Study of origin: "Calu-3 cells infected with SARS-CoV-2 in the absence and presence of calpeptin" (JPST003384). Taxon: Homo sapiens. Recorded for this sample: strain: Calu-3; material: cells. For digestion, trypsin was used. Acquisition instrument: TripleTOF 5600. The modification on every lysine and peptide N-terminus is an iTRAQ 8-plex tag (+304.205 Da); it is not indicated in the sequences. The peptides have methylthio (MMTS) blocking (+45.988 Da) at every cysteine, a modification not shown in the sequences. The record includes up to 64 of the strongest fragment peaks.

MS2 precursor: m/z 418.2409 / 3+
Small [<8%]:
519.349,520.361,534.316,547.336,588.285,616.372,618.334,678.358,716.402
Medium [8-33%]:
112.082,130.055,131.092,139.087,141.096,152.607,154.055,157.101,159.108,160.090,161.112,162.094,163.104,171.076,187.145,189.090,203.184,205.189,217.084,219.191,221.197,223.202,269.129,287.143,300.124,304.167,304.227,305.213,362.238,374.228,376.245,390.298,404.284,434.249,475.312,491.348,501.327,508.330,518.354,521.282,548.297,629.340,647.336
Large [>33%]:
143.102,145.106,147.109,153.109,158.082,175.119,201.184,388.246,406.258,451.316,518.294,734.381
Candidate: TISETIER [0.99]
Precursor mass error: +2.5 ppm | Matched intensity: 21% | Bonds covered: 6 of 7 | Protein: Threonine--tRNA ligase 1, cytoplasmic (TARS1, P26639) | Protein positions: 700-707
Labelled peaks:
| m/z | ion |
|---|---|
| 175.12 | y1 +R |
| 304.17 | y2 +E |
| 518.29 | y4 +TI |
| 647.34 | y5 +E |
| 734.38 | y6 +S |
| 406.26 | b1 +T |
| 519.35 | b2 +I |
| 501.33 | b2-18 |
| 491.35 | a2 |
| 305.21 | whole tag |